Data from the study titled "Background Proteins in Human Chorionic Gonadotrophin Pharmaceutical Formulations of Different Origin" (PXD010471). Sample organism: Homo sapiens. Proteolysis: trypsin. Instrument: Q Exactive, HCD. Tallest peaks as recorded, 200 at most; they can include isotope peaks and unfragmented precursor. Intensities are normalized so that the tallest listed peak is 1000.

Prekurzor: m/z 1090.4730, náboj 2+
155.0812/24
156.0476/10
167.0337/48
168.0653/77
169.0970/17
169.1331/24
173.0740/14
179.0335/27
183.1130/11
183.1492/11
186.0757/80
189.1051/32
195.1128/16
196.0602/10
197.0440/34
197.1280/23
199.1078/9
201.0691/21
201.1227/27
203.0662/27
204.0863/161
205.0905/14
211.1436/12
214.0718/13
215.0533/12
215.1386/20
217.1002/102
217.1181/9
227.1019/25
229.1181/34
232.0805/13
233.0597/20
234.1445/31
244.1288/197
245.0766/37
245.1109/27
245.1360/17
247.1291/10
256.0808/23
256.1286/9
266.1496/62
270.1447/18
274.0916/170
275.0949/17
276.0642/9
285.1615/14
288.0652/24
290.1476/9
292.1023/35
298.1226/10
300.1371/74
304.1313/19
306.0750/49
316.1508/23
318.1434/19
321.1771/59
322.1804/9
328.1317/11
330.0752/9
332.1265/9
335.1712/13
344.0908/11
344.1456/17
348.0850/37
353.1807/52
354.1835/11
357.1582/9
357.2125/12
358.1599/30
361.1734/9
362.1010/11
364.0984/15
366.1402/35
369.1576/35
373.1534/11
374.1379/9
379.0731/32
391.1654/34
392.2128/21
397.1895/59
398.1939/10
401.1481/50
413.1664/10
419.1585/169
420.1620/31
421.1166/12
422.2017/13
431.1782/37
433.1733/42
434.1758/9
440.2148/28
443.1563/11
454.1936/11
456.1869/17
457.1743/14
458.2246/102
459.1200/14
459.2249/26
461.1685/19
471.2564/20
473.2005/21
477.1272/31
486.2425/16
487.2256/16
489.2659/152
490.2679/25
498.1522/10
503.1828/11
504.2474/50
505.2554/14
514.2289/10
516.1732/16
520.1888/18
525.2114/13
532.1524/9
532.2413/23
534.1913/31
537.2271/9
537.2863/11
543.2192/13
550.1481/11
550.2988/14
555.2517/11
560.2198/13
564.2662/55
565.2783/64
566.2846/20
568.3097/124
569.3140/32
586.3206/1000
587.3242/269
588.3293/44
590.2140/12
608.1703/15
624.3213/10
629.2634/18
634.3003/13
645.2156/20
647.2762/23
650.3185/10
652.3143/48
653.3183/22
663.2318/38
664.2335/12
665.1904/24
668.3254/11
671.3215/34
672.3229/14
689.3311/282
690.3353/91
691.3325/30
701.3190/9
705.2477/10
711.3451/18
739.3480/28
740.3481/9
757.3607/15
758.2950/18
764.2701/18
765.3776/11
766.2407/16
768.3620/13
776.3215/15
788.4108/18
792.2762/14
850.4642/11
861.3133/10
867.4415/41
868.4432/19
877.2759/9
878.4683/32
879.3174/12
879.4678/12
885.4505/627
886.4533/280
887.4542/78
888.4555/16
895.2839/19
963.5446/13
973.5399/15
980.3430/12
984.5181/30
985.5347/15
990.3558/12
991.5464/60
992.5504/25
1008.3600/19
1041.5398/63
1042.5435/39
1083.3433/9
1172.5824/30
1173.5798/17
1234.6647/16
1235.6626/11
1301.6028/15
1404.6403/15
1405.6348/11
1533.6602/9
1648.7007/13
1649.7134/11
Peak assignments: 586.3206 [y6]; 885.4505 [y9]; 689.3311 [y7]; 886.4533 [y9 iso1]; 587.3242 [y6 iso1]; 419.1585 [b4]; 489.2659 [y5]; 568.3097 [y6-H2O]; 217.1002 [b2]; 690.3353 [y7 iso1]; 887.4542 [y9 iso2]; 300.1371 [int. PVC]; 565.2783 [int. PVCPPA]; 1041.5398 [y11]; 266.1496 [int. PPA]; 321.1771 [y3]; 397.1895 [int. PVCP]; 353.1807 [int. PPAS]; 401.1481 [b4-H2O]; 504.2474 [a5]; 306.0750 [int. CSD]; 588.3293 [y6 iso2]; 867.4415 [y9-H2O]; 1042.5435 [y11 iso1]; 348.0850 [int. DEC]; 245.0766 [int. DE]; 431.1782 [int. SDID]; 369.1576 [int. CPPA]; 671.3215 [y7-H2O]; 229.1181 [int. DI]; 391.1654 [a4]; 569.3140 [y6-H2O iso1]; 189.1051 [a2]; 420.1620 [b4 iso1]; 477.1272 [int. DECE]; 234.1445 [y2]; 691.3325 [y7 iso2]; 358.1599 [int. IDE]; 984.5181 [y10]; 1172.5824 [y12]; 440.2148 [int. PPASS]; 201.1227 [int. DI-CO]; 203.0662 [int. SD]; 490.2679 [y5 iso1]; 288.0652 [int. CSD-H2O]; 169.1331 [int. VP-CO]; 197.1280 [int. VP]; 316.1508 [int. SDI]; 647.2762 [b6]; 532.2413 [b5]; 201.0691 [int. CP]; 392.2128 [y4]; 566.2846 [int. PVCPPA iso1]; 233.0597 [int. EC]; 471.2564 [y5-H2O]; 461.1685 [int. IDEC]; 1008.3600 [b9]; 304.1313 [b3]; 868.4432 [y9-H2O iso1]; 758.2950 [b7-H2O]; 629.2634 [b6-H2O]; 344.1456 [int. DID]; 169.0970 [int. PA]; 1173.5798 [y12 iso1]; 888.4555 [y9 iso3]; 195.1128 [int. PP]; 776.3215 [b7]; 364.0984 [int. CEM]; 1404.6403 [y14]; 672.3229 [y7-H2O iso1]; 505.2554 [a5 iso1]; 173.0740 [int. CP-CO]; 1648.7007 [y16]; 990.3558 [b9-H2O]; 879.3174 [b8]; 362.1010 [int. ECE]; 344.0908 [int. ECE-H2O]; 354.1835 [int. PPAS iso1]; 1649.7134 [y16 iso1]; 1405.6348 [y14 iso1]; 514.2289 [b5-H2O]; 398.1939 [int. PVCP iso1]; 861.3133 [b8-H2O]; 298.1226 [int. CPP]; 322.1804 [y3 iso1]; 217.1181 [y2-NH3]; 1533.6602 [y15]; 256.1286 [int. PAS]; 330.0752 [int. DEC-H2O]
Assignment: LCSDIDECEMGVPVCPPASSK [confident]
PTMs: none
Molecular formula: C89H146N22O33S4
Calculated mass: 2178.9305 Da
Precursor error: +0.4 ppm
Explained intensity: 67%
Bonds covered: 17 of 20
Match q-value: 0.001
Taxon: Homo sapiens
Measured neutral mass: 2178.931 Da
Order taken from the database: L1-C2, P13-V14, S20-K21